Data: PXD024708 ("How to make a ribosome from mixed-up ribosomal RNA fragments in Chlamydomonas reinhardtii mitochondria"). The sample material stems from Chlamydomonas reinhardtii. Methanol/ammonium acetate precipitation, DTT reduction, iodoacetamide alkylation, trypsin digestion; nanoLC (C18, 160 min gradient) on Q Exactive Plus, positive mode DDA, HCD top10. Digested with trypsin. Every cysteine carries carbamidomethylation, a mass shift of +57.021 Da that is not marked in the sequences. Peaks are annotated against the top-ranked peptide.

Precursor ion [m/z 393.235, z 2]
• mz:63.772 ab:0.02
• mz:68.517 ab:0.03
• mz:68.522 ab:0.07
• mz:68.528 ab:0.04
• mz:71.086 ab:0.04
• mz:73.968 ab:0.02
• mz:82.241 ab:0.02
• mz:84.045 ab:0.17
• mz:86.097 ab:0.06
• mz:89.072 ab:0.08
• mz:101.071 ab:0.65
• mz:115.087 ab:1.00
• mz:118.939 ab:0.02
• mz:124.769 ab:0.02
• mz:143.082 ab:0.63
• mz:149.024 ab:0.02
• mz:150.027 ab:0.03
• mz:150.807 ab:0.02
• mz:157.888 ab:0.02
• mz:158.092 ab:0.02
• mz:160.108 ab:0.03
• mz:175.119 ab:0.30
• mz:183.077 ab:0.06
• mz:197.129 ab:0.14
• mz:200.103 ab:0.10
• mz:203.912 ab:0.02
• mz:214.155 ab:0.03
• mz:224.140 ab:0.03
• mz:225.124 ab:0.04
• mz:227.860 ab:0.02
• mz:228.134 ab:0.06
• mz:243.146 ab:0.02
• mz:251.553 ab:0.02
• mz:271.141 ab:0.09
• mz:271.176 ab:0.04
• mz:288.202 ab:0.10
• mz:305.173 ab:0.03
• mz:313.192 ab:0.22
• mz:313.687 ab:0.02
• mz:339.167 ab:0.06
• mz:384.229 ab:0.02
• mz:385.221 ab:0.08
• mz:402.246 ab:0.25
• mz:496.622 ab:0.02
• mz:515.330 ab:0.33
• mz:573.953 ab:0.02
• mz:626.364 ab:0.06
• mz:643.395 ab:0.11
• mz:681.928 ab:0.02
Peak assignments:
175.119  y1 +R
288.202  y2 +I
402.246  y3 +N
515.330  y4 +L
643.395  y5 +Q
143.082  b2 +AA
271.141  b3 +Q
384.229  b4 +L
158.092  y1-NH3
271.176  y2-NH3
385.221  y3-NH3
626.364  y5-NH3
313.687  y5-NH3^2
115.087  a2
243.146  a3
200.103  int(AQ)
228.134  int(LN)
84.045  immonium Q-NH3
86.097  immonium L/I
101.071  immonium Q
Match: AAQLNIR
Assignment confidence: 0.95
Also possible: none in contention
Modifications: none
Chemical formula: C33H60N12O10
Monoisotopic mass: 784.4555 Da
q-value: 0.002
Measured neutral mass: 784.455 Da
Order taken from the database: none